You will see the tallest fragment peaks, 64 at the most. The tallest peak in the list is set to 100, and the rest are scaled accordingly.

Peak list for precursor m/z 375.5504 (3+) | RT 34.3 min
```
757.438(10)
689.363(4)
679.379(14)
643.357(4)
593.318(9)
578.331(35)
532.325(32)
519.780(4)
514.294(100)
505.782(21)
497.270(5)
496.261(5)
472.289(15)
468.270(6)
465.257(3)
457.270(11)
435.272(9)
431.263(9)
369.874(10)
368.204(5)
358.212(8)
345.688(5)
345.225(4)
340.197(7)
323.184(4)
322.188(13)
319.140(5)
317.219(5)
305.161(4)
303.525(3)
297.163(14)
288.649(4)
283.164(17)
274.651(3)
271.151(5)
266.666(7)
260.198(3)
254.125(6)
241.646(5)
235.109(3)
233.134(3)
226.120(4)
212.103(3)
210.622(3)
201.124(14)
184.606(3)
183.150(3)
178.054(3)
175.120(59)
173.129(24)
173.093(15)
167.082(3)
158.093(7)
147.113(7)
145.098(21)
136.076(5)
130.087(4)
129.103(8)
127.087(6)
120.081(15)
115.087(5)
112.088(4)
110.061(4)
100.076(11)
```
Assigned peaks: y8²⁺ 514.294 | y1 175.120 | y4 532.325 | y8-NH3²⁺ 505.782 | immonium F 120.081 | b5²⁺ 297.163 | y2 322.188 | y7²⁺ 457.270 | y6 757.438 | p-NH3³⁺ 369.874 | y3 435.272 | b5 593.318 | int PLF 358.212 | y4²⁺ 266.666 | y1-NH3 158.093 | int NR 271.151 | b3 368.204 | b6²⁺ 345.688 | int NRPQ 496.261 | y5-NH3 643.357 | immonium R-NH3 112.088 | b5-NH3²⁺ 288.649 | y2-NH3 305.161 | int PQ 226.120 | b2 212.103 | b4²⁺ 233.134 | b4 465.257 | b3²⁺ 184.606
Proposed peptides:
1. PNRPQPLFR, probability 99%
Modified residues: none
Theoretical neutral mass: 1123.6251 Da
Matched intensity: 56%
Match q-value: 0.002
Neutral mass: 1123.629 Da
Stretches of unproven order: none

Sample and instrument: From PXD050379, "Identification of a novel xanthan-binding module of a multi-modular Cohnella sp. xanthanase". This sample is of Cohnella sp. origin. Sample conditions: strain: 56 VKM B-36720; genome: JAZDQE000000000; material: culture supernatant (secretome); extract: in-gel tryptic digest. Enzyme used for proteolysis: trypsin. Acquired on Q Exactive HF with HCD.